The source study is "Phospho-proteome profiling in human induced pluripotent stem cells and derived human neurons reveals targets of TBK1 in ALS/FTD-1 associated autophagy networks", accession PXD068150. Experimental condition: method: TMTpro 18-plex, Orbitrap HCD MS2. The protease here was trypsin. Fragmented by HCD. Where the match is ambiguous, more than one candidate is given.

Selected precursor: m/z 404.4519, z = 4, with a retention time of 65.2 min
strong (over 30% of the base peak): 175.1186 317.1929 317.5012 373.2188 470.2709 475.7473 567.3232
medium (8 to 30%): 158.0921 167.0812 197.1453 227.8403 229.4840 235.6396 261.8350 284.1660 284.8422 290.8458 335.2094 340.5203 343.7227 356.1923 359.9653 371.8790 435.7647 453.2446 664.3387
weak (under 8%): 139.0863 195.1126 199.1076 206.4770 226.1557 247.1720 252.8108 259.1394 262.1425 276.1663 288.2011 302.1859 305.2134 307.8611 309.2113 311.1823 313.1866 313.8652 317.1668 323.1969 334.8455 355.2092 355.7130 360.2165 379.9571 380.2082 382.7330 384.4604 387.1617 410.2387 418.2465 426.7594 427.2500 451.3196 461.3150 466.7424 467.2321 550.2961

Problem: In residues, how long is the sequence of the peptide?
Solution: The peptide is 10 residues long.

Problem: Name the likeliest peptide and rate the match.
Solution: {"[TMTpro]-RRS[Phospho]PS[Phospho]PPPTR": "99%"}

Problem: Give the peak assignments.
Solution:
* 373.2188 = y3
* 470.2709 = y4
* 175.1186 = y1
* 567.3232 = y5
* 475.7473 = b5-H3PO4++
* 343.7227 = b3-H3PO4++
* 284.1660 = y5++
* 235.6396 = y4++
* 453.2446 = y4-NH3
* 356.1923 = y3-NH3
* 158.0921 = y1-NH3
* 259.1394 = y2-NH3
* 206.4770 = b2+++
* 305.2134 = whole tag
* 276.1663 = y2
* 309.2113 = b2++
* 379.9571 = p-H3PO4++++
* 262.1425 = b3+++
* 380.2082 = p-H3PO4++++ isotope
* 199.1076 = int PT
* 550.2961 = y5-NH3
* 461.3150 = b1
* 355.2092 = y3-H2O
* 195.1126 = int PP